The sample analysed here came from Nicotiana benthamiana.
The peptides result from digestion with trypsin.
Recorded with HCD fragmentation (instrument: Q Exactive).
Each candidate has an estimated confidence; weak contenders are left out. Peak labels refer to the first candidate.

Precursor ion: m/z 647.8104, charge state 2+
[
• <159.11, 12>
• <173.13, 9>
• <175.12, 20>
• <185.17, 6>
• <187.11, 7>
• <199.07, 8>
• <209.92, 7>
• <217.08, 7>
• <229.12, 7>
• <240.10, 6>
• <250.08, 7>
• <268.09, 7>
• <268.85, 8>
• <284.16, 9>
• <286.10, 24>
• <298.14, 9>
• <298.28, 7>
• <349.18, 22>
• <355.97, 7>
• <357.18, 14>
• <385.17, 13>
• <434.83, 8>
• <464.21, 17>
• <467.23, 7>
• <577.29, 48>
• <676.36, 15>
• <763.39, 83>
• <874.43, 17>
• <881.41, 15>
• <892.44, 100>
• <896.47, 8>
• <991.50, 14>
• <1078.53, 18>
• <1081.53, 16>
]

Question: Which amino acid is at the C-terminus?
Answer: R (arginine).

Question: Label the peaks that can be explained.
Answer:
* 175.12 = y1+ +R
* 349.18 = y3+ +SS
* 464.21 = y4+ +D
* 577.29 = y5+ +L
* 676.36 = y6+ +V
* 763.39 = y7+ +S
* 892.44 = y8+ +E
* 991.50 = y9+ +V
* 1078.53 = y10+ +S
* 217.08 = b2+ +ES
* 874.43 = y8-H2O+
* 199.07 = b2-H2O+
* 286.10 = b3-H2O+
* 385.17 = b4-H2O+
* 159.11 = int. SV-CO
* 187.11 = int. SV
* 229.12 = int. VE

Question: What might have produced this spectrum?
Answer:
  ESSVESVLDSSR, probability 0.99

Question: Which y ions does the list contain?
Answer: y1, y3, y4, y5, y6, y7, y8, y9 and y10.

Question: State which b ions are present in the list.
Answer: b2.

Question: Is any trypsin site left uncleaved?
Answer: There are none.